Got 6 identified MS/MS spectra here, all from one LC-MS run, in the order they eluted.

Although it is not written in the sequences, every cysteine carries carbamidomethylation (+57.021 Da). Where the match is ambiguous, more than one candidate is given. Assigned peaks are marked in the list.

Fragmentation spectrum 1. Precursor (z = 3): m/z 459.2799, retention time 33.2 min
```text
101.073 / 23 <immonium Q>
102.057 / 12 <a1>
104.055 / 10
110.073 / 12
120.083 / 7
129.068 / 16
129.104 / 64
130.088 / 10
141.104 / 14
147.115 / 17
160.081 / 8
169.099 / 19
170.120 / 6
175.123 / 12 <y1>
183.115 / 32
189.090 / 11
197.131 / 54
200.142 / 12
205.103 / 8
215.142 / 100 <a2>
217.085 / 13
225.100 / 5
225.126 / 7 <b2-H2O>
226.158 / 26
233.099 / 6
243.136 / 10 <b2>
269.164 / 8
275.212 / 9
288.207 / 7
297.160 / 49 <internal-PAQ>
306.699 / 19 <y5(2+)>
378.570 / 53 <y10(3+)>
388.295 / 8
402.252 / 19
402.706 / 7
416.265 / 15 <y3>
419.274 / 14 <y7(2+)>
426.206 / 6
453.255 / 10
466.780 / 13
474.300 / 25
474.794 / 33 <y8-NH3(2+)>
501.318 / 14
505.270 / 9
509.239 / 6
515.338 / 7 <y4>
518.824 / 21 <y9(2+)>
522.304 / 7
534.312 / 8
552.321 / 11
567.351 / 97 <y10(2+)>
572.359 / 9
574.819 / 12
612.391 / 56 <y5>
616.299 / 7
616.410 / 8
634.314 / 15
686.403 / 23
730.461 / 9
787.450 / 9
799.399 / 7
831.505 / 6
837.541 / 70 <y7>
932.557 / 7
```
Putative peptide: EIPAQPKPVIQR
Chance of being right: 0.99
Also possible: -
Modifications: none | Chemical formula: C62H106N18O17 | Precursor neutral mass: 1374.818 Da
Probable second peptide in the scan: QVSETTNDLLKK (3+, m/z 459.26): 147.115 is y1, 275.212 is y2, 388.295 is y3, 616.410 is y5, 831.505 is y7, 932.557 is y8

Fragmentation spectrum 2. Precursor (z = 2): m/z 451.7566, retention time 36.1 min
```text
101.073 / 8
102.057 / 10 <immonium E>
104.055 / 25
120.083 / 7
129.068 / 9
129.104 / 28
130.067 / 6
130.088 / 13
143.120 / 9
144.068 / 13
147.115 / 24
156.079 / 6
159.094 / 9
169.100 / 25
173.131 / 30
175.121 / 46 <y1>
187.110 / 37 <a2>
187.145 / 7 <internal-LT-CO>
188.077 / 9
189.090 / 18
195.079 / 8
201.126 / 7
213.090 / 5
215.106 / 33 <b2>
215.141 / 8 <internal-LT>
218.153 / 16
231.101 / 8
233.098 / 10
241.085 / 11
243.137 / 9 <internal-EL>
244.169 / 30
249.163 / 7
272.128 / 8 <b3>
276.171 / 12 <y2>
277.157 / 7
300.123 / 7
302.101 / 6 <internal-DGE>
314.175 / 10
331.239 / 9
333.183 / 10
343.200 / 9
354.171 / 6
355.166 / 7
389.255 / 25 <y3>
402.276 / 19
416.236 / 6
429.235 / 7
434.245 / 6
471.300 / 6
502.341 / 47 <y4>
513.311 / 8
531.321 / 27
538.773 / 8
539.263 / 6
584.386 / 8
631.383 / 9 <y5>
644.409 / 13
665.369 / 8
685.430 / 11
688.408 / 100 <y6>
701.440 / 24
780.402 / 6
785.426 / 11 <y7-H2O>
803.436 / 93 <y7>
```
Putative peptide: VDGELLTR
Chance of being right: 0.99
Also possible: -
Modifications: none | Chemical formula: C38H67N11O14 | Precursor neutral mass: 901.499 Da
Probable second peptide in the scan: EEIEALAK (2+, m/z 451.75): 147.115 is y1, 218.153 is y2, 331.239 is y3, 402.276 is y4, 531.321 is y5, 644.409 is y6

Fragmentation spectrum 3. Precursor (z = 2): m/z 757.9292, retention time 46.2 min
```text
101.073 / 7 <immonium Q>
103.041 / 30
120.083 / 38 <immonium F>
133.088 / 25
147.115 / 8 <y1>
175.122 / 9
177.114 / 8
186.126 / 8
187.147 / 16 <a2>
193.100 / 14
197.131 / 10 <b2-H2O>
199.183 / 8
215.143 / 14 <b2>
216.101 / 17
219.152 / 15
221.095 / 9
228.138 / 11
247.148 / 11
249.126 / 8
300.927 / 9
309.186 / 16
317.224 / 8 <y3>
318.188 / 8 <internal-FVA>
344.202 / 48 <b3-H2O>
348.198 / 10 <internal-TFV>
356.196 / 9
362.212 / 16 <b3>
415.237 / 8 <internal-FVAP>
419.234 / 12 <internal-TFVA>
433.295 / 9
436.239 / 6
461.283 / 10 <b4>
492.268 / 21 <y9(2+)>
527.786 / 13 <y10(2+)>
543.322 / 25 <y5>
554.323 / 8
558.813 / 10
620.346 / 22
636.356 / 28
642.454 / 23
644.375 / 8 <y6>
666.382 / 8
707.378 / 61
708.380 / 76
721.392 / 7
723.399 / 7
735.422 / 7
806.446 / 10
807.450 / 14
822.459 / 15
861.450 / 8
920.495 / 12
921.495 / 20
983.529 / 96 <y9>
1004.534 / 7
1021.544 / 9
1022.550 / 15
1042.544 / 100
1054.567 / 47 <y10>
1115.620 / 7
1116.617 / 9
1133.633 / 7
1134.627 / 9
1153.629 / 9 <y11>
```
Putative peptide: LTFVAPNQTPEGIK
Chance of being right: 0.90
Also possible: -
Modifications: none | Chemical formula: C69H111N17O21 | Precursor neutral mass: 1513.844 Da

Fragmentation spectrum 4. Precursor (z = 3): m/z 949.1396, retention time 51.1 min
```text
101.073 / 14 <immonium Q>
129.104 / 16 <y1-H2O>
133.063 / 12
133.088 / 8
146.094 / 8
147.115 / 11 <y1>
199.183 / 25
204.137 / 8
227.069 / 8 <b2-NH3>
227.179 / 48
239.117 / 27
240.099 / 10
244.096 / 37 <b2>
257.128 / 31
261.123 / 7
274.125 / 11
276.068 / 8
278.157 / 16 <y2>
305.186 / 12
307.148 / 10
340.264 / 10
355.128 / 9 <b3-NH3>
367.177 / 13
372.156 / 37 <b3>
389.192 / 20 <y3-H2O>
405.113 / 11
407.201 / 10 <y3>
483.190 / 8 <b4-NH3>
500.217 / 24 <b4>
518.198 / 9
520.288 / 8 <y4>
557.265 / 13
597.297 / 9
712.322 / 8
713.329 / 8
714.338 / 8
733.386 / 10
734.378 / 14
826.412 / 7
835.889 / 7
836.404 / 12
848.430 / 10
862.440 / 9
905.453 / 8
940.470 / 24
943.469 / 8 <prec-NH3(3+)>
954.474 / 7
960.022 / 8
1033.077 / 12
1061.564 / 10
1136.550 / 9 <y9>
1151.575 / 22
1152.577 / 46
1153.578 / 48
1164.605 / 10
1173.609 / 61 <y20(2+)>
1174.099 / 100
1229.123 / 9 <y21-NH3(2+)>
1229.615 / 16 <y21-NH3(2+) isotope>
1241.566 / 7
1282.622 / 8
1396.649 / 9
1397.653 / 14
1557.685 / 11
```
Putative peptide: DQQQPESDKPVVTEKDMEQIIEMK
Chance of being right: 0.90
Also possible: -
Modifications: none | Chemical formula: C119H197N31O45S2 | Precursor neutral mass: 2844.397 Da

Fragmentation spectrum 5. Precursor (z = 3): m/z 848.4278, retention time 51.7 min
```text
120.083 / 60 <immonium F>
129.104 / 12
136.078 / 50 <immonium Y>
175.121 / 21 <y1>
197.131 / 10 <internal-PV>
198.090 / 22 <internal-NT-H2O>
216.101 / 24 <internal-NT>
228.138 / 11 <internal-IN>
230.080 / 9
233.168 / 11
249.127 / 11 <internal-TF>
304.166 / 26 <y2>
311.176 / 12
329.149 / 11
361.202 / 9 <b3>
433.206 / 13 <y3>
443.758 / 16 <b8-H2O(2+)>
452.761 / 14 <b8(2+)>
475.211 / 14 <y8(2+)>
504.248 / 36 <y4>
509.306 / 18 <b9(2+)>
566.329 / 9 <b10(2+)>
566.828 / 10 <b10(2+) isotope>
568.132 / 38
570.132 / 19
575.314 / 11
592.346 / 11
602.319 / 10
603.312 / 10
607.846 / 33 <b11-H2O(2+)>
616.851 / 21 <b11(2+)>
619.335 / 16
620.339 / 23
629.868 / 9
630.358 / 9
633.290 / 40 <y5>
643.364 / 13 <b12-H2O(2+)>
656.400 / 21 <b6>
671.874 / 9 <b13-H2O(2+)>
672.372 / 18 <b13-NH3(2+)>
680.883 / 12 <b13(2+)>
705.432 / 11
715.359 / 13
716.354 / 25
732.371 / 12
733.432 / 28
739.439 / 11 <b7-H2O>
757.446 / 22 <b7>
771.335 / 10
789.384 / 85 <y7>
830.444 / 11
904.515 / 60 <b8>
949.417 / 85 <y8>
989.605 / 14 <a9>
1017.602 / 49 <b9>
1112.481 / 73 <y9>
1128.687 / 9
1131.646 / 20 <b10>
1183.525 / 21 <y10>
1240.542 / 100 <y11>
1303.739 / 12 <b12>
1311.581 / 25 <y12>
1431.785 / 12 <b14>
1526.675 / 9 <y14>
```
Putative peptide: FGRPVVTFINTAGAYCGVEAEER
Chance of being right: 0.99
Also possible: -
Modifications: only the fixed ones | Chemical formula: C112H171N31O35S | Precursor neutral mass: 2542.262 Da

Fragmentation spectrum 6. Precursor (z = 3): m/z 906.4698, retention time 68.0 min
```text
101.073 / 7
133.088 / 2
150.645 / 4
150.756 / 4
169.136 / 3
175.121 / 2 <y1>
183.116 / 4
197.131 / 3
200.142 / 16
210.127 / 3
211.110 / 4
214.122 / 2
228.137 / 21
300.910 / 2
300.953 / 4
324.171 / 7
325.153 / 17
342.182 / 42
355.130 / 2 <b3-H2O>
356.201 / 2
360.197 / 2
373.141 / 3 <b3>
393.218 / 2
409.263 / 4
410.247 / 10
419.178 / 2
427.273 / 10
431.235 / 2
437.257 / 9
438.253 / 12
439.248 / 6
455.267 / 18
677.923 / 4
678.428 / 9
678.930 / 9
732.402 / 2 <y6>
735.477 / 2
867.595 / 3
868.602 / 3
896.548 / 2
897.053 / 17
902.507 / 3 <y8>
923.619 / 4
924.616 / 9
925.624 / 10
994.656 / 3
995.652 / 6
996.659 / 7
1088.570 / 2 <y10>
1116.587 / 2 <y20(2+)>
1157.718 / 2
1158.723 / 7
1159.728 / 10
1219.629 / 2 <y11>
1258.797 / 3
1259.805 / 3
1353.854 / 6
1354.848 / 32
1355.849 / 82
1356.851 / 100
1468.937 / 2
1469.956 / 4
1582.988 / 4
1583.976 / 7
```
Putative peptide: ENEIITEDLAKEIMDAGIEEVSIR
Chance of being right: 0.90
Also possible: -
Modifications: none | Chemical formula: C115H193N29O44S | Precursor neutral mass: 2716.388 Da

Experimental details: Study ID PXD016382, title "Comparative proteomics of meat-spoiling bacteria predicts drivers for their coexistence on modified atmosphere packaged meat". Experimental condition: material: bacterial cells; medium: meat simulation medium; time: exponential growth phase. Cleavage enzyme: trypsin. Fragmentation: HCD; instrument: Q Exactive HF-X.